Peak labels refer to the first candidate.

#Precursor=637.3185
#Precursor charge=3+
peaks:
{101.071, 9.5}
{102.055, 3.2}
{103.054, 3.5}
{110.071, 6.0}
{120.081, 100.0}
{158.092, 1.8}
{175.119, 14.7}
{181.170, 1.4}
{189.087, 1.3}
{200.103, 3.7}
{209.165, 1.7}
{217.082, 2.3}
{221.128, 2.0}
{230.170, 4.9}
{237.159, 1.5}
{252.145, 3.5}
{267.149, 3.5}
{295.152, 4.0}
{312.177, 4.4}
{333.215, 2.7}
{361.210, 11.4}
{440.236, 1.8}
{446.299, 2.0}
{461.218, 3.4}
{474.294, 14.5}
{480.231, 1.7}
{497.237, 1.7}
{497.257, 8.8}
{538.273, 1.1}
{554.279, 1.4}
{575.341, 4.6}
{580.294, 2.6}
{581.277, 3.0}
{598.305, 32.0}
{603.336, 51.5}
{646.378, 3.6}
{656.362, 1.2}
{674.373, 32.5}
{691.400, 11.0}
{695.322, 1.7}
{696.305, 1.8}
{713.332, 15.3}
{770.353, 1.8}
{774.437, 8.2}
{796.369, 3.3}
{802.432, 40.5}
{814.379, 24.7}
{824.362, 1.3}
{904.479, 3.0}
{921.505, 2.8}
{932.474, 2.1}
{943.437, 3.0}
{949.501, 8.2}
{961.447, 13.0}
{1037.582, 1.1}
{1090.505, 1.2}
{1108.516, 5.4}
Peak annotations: y1 at 175.119, y2 at 312.177, y3 at 440.236, y4 at 497.257, y5 at 598.305, y6 at 713.332, y7 at 814.379, y8 at 961.447, y9 at 1108.516, b1 at 361.210, b2 at 474.294, b3 at 603.336, b4 at 674.373, b5 at 802.432, b6 at 949.501, y1-NH3 at 158.092, y2-NH3 at 295.152, y4-NH3 at 480.231, y5-H2O at 580.294, y5-NH3 at 581.277, y6-H2O at 695.322, y6-NH3 at 696.305, y7-H2O at 796.369, y8-H2O at 943.437, y9-H2O at 1090.505, b4-H2O at 656.362, b6-NH3 at 932.474, a1 at 333.215, a2 at 446.299, a3 at 575.341, a4 at 646.378, a5 at 774.437, a6 at 921.505, internal TD-CO at 189.087, internal AQ at 200.103, internal TD at 217.082, imm Q at 101.071, imm E at 102.055, imm H at 110.071, imm F at 120.081, whole tag at 230.170
Call: [+229.1629]-MLEAQFFTDTGQHR
How sure: 0.99
Precursor error: -1.0 ppm | Share of listed intensity explained: 92% | Backbone bonds with an ion: 13 of 13 | Stretches of unproven order: none

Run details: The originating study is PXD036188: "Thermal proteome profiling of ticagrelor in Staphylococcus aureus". Organism of origin: Staphylococcus aureus. Protein cleavage by trypsin. Note that the instrument was Q Exactive.